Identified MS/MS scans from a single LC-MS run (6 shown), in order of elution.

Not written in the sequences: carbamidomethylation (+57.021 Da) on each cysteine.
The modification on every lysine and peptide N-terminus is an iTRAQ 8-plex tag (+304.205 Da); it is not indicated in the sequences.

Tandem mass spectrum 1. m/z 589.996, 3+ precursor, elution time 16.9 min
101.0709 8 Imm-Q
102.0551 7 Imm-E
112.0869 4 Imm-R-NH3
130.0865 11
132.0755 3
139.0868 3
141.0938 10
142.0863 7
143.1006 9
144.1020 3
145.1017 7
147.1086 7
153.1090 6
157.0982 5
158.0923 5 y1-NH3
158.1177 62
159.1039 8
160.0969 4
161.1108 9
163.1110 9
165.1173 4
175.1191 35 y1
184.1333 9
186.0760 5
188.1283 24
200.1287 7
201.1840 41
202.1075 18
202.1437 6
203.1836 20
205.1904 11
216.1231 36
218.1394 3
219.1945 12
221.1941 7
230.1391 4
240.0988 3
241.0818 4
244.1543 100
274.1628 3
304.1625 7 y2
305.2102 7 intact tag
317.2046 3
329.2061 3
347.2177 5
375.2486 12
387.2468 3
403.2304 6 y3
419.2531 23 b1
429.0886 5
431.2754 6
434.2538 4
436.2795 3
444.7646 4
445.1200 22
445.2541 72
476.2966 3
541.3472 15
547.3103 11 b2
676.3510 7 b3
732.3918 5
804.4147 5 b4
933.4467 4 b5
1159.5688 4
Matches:
- NQEQEKVER (0.90)
Intensity explained: 16%
Backbone bonds with an ion: 8 of 8
Measured neutral mass: 1766.966 Da

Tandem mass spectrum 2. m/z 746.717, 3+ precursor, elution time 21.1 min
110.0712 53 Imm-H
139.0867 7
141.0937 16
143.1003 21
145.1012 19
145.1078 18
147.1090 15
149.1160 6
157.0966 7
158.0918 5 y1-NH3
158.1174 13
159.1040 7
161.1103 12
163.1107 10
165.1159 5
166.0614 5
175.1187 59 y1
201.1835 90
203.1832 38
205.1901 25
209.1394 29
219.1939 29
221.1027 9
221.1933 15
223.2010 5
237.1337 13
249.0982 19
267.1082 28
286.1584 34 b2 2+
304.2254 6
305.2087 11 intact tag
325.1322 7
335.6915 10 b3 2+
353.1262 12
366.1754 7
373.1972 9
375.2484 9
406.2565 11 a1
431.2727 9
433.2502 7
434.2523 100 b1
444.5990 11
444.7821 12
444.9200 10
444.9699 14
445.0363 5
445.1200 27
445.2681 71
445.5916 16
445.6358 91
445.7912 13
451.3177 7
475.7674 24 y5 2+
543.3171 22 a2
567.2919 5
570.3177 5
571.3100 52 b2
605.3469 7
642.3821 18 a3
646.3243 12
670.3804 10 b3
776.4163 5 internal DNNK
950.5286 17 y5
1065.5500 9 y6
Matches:
- EHVM(+15.99)NEIDNNKDR (0.99)
Intensity explained: 35%
Backbone bonds with an ion: 6 of 12
From protein: Nucleobindin-2 (Nucb2, Q9JI85)
Protein positions: 299-311
Measured neutral mass: 2237.129 Da

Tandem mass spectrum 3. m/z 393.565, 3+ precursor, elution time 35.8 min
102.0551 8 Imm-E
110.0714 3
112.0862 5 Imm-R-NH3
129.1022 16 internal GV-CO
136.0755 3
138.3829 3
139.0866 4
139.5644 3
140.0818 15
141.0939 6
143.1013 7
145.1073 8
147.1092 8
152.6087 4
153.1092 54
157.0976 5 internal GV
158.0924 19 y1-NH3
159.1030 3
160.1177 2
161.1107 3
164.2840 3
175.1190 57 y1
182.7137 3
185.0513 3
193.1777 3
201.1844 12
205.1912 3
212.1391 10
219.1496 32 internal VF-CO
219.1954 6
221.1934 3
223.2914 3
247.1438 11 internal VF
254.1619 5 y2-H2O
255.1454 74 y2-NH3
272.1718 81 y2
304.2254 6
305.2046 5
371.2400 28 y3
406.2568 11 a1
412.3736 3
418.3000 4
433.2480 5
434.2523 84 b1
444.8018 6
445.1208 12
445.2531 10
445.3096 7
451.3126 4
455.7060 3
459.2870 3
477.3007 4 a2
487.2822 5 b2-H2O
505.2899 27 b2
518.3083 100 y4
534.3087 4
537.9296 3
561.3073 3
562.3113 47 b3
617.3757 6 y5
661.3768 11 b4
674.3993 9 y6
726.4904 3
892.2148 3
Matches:
- EAGVFVPR (0.99)
Intensity explained: 71%
Backbone bonds with an ion: 7 of 7
From protein: ATP-citrate synthase (Acly, P16638)
Protein positions: 780-787
Measured neutral mass: 1177.673 Da

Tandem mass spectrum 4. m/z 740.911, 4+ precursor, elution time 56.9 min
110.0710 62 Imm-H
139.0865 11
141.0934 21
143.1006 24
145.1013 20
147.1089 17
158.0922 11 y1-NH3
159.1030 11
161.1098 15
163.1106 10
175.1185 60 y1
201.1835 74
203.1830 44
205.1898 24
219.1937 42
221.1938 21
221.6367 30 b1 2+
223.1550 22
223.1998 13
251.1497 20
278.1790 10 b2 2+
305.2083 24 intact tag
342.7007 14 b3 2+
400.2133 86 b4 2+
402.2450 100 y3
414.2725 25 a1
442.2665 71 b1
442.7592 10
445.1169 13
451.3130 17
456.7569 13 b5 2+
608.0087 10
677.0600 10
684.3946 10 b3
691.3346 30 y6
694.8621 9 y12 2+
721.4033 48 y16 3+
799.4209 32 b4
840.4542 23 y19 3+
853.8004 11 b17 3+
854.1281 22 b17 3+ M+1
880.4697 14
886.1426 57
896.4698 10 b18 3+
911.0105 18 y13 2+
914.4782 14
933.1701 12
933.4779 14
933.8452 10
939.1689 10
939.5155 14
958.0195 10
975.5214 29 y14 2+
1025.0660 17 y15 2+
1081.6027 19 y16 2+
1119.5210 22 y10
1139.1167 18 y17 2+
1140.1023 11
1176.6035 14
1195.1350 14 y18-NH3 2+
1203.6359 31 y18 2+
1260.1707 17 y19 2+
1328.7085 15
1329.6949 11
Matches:
- HLEDLVEKLRGELESSDQVR (0.99)
Intensity explained: 58%
Backbone bonds with an ion: 13 of 19
From protein: Ribosome-binding protein 1 (Rrbp1, F1M853)
Protein positions: 1223-1242
Measured neutral mass: 2959.615 Da

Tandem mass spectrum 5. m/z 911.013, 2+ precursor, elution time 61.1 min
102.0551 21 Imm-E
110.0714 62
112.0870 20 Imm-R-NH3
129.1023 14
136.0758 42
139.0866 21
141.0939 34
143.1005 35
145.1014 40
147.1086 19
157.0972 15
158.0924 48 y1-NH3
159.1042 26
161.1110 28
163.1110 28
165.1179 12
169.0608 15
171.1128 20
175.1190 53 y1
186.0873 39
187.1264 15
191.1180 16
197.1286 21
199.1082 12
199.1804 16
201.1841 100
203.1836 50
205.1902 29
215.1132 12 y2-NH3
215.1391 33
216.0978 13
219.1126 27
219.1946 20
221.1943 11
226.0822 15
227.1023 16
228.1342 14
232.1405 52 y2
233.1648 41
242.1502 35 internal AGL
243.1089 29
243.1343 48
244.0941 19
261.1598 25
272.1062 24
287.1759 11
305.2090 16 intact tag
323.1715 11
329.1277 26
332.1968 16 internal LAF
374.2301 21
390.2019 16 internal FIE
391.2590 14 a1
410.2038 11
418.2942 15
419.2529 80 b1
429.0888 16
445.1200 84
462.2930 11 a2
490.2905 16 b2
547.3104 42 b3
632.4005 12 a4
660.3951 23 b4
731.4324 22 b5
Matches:
- NAGLAFIELINEGR (0.99)
Intensity explained: 29%
Backbone bonds with an ion: 7 of 13
From protein: Neurobeachin (Nbea, A0A8I6AP41)
Protein positions: 1944-1957
Measured neutral mass: 1820.011 Da

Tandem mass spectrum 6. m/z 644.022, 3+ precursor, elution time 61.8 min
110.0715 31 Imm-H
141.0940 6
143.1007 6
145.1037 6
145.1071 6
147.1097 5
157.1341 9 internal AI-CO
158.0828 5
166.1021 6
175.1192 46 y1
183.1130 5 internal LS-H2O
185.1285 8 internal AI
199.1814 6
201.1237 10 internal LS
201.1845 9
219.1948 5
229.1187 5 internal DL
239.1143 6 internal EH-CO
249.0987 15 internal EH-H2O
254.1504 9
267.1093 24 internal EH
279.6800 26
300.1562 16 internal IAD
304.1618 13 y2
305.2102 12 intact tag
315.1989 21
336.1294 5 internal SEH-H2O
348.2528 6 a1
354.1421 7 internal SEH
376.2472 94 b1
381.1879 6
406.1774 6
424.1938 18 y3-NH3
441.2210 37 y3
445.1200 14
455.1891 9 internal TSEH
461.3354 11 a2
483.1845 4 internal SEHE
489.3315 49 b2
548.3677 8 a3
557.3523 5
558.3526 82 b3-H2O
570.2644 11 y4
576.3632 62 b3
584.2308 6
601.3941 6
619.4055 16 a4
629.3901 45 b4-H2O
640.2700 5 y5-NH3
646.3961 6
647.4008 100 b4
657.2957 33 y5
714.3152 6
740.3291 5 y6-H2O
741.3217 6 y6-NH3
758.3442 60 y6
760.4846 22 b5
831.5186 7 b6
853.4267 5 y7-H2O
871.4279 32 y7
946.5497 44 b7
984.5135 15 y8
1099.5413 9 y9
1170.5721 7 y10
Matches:
- ALSAIADLLTSEHER (0.99)
Intensity explained: 86%
Backbone bonds with an ion: 14 of 14
From protein: Catenin delta 1 (Ctnnd1, A0ABK0LIE1)
Protein positions: 711-725
Measured neutral mass: 1929.044 Da

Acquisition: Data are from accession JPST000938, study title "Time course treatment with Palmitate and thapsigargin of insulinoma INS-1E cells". Sampled organism(s): Rattus rattus. Recorded for this sample: material: INS-1E insulinoma cells; strain: INS-1E. Protease for the digest: trypsin. Data were collected with HCD fragmentation on LTQ Orbitrap Velos.